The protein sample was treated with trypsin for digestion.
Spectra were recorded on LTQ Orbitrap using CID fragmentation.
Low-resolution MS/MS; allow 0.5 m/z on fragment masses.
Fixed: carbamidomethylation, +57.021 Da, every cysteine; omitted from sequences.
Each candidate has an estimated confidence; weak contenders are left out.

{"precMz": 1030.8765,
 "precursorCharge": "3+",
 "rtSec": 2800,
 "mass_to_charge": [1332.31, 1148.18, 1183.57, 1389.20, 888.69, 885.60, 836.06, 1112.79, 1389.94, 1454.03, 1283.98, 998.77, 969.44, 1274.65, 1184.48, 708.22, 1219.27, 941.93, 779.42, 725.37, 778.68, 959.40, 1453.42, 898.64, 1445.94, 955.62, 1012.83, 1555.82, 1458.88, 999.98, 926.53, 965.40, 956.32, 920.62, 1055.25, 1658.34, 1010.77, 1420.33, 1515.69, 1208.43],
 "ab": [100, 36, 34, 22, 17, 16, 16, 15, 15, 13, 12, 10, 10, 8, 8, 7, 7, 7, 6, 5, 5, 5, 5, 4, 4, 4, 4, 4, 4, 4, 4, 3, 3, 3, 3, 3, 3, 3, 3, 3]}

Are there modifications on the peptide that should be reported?
Negative.

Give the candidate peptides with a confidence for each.
AIENPEAAADLLLVDNPEIDRDLAVASQK
Conf.: confident, 99%
Close rivals: none

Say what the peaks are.
725.37: b_7, 778.68: y_14++, 779.42: b_8-NH3, 836.06: y_15++, 885.60: y_16++, 888.69: y_25+++, 941.93: y_17++, 965.40: b_10-NH3, 969.44: y_9-H2O or y_27+++, 998.77: y_18++, 1055.25: y_19++, 1112.79: y_20++, 1148.18: y_21++, 1183.57: y_22++, 1208.43: b_12, 1219.27: y_23++, 1274.65: y_24-H2O++, 1283.98: y_24++, 1332.31: y_25++, 1389.20: y_26++, 1454.03: y_27++, 1555.82: y_14

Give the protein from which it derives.
ABC transporter substrate-binding protein (LNN31_03890, A0ABY6HGE5, Acetobacterium wieringae), residues 245 to 273 (other genes whose proteins hold it: 2).